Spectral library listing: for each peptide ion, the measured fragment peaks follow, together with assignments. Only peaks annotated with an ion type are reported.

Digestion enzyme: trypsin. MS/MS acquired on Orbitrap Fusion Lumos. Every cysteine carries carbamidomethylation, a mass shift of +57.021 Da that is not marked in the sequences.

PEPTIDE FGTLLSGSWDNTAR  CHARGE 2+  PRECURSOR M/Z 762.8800
175.12	13	y1
187.14	10	internal TL-CO
205.10	12	b2
215.14	8	internal TL
288.13	20	b3-H2O
306.14	22	b3
401.22	10	b4-H2O
461.24	20	y4
849.39	10	y7
906.40	39	y8
975.43	7	y9-H2O
993.44	100	y9
1106.52	55	y10
1219.60	10	y11
Confidence in the match: near certain, 99%

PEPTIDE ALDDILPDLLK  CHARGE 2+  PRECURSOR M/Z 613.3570
129.10	32	y1-H2O
130.09	13	y1-NH3
147.11	34	y1
157.13	100	a2
183.15	20	internal LP-CO
185.13	52	b2
201.12	24	internal LD-CO
211.14	20	internal LP
213.09	11	internal PD
229.12	16	internal LD
260.20	13	y2
300.15	12	b3
326.17	26	internal LPD
344.15	19	internal LDD
373.28	18	y3
415.18	23	b4
439.25	17	internal DILP
585.36	94	y5
698.44	47	y6
926.56	29	y8
1041.58	72	y9
Confidence in the match: near certain, 99%